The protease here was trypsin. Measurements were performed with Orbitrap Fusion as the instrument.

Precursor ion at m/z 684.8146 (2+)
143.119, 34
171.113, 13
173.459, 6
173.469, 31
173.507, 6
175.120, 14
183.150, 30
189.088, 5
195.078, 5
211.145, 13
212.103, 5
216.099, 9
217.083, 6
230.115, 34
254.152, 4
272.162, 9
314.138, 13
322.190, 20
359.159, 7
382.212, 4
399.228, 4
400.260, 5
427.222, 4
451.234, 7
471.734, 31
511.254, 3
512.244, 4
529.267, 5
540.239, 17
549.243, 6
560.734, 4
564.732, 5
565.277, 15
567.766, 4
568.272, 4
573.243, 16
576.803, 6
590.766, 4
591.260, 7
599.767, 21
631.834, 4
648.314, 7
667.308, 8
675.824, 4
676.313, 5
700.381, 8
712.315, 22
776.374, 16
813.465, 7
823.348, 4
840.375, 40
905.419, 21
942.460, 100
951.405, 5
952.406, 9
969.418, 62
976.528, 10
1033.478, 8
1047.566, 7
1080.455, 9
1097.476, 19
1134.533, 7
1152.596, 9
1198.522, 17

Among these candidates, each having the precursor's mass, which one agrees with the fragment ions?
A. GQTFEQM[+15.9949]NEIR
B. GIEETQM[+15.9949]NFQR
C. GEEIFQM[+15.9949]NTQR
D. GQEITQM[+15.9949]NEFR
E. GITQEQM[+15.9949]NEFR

Answer: E

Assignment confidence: 99%
Explained peaks: 969.418: y7+ | 840.375: y6+ | 143.119: a2+ | 230.115: internal TQ | 712.315: y5+ | 905.419: y7-CH4SO+ | 599.767: y9++ | 322.190: y2+ | 1097.476: y8+ | 1198.522: y9+ | 540.239: y8-H2O++ | 776.374: y6-CH4SO+ | 565.277: y4+ | 175.120: y1+ | 171.113: b2+ | 272.162: b3+ | 1080.455: y8-NH3+ | 1033.478: y8-CH4SO+ | 648.314: y5-CH4SO+ | 359.159: internal TQE | 451.234: y3+ | 1134.533: y9-CH4SO+ | 549.243: y8++ | 951.405: y7-H2O+ | 529.267: b5+ | 676.313: precursor-NH3++ | 212.103: internal TQ-H2O | 254.152: b3-H2O+ | 823.348: y6-NH3+ | 382.212: b4-H2O+ | 512.244: b5-NH3+ | 590.766: y9-H2O++ | 568.272: y9-CH4SO++ iso1 | 567.766: y9-CH4SO++ | 511.254: b5-H2O+
Another precursor seems to contribute: SEPIPESNDGPVK, charge 2, m/z 684.84; its peaks: 217.083: b2+ | 314.138: b3+ | 400.260: y4+ | 427.222: b4+ | 942.460: y9+ | 1152.596: y11+